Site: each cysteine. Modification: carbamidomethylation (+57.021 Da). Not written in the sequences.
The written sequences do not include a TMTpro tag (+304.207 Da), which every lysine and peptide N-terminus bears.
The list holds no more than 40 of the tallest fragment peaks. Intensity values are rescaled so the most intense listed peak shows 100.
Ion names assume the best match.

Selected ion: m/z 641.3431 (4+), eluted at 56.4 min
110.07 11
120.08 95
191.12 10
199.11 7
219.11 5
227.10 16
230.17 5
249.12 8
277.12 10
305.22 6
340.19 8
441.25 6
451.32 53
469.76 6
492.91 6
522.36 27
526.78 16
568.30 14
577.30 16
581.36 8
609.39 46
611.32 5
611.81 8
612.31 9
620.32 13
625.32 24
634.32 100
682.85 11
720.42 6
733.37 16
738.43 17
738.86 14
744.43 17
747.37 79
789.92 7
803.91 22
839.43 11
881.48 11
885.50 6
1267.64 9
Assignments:
| m/z | ion |
|---|---|
| 634.32 | b8(2+) |
| 120.08 | imm F |
| 747.37 | b10(2+) |
| 451.32 | y1 |
| 609.39 | y3 |
| 522.36 | y2 |
| 625.32 | b8-H2O(2+) |
| 803.91 | b11(2+) |
| 738.43 | y4 |
| 744.43 | b3 |
| 577.30 | b7(2+) |
| 526.78 | b6(2+) |
| 227.10 | int PE |
| 738.86 | b10-NH3(2+) |
| 568.30 | b7-H2O(2+) |
| 839.43 | b12(2+) |
| 110.07 | imm H |
| 682.85 | b9(2+) |
| 881.48 | b4 |
| 191.12 | int AF-CO |
| 277.12 | int FE |
| 1267.64 | b8 |
| 581.36 | b2 |
| 340.19 | int PEL |
| 249.12 | int FE-CO |
| 199.11 | int PE-CO |
| 469.76 | b5(2+) |
| 720.42 | y4-H2O |
| 885.50 | y5 |
| 441.25 | b4(2+) |
| 305.22 | cleaved tag |
| 219.11 | int AF |
Rank 1: YLYHGNTNPELAFESAK [99%]
PTMs: only the fixed ones; Formula: C105[13C]14H178N24[15N]4O34; Theoretical neutral mass: 2561.3411 Da; Precursor error: +0.8 ppm; Backbone bonds with an ion: 15 of 16; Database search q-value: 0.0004; Protein match: Nuclear pore complex protein Nup205 (NUP205, Q92621); Taxon: Homo sapiens; Neutral mass: 2561.343 Da; Residues the ladder does not order: Y1-L2

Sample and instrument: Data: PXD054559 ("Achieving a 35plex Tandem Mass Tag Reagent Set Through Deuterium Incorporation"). The analysed material came from Homo sapiens. Proteins were cut into peptides with trypsin. These are HCD spectra.